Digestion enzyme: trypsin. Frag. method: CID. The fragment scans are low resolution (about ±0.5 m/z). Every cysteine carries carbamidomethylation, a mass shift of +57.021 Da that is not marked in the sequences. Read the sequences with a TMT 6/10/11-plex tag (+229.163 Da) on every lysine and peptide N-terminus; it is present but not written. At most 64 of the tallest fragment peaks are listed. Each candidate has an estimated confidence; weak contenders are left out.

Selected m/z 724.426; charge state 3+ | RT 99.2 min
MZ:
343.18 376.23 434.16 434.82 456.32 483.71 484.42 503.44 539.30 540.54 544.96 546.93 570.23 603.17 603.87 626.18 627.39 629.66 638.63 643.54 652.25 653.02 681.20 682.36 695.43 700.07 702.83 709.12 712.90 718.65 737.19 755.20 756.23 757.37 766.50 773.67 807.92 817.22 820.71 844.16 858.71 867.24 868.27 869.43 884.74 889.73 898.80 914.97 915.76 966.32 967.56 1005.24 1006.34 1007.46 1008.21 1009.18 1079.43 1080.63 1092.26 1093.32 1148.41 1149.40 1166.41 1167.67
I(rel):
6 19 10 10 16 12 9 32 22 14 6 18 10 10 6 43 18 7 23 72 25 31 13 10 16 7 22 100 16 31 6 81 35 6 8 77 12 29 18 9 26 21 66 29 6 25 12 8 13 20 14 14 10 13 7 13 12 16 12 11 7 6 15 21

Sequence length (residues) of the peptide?
A total of 15 residues.

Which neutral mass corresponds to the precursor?
Mass (neutral) 2170.256 Da, computed as (m/z − 1.00728) × 3.

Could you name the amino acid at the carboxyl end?
It is lysine (K).

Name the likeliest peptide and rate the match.
LLPAGWVLSHLESYK
Est. probability: 99%

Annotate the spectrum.
343.18 b1 | 376.23 y1 | 434.82 y5^2+ | 456.32 b2 | 483.71 b7^2+ | 503.44 y6^2+ | 539.30 y2 | 546.93 y7^2+ | 603.17 y8^2+ | 626.18 y3 | 652.25 b10^2+ | 653.02 y9^2+ | 681.20 b5 | 709.12 b11^2+ | 718.65 prec-18^3+ | 755.20 y4 | 756.23 y4 iso1 | 773.67 b12^2+ | 807.92 b13-18^2+ | 817.22 b13^2+ | 858.71 y13^2+ | 867.24 b6 | 868.27 y5 | 869.43 y5 iso1 | 898.80 b14^2+ | 914.97 y14^2+ | 966.32 b7 | 1005.24 y6 | 1006.34 y6 iso1 | 1079.43 b8 | 1092.26 y7 | 1148.41 b9-18 | 1149.40 b9-18 iso1 | 1166.41 b9

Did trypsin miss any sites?
The peptide contains none.

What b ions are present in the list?
b1, b2, b5, b6, b7, b8, b9, b10, b11, b12, b13 and b14.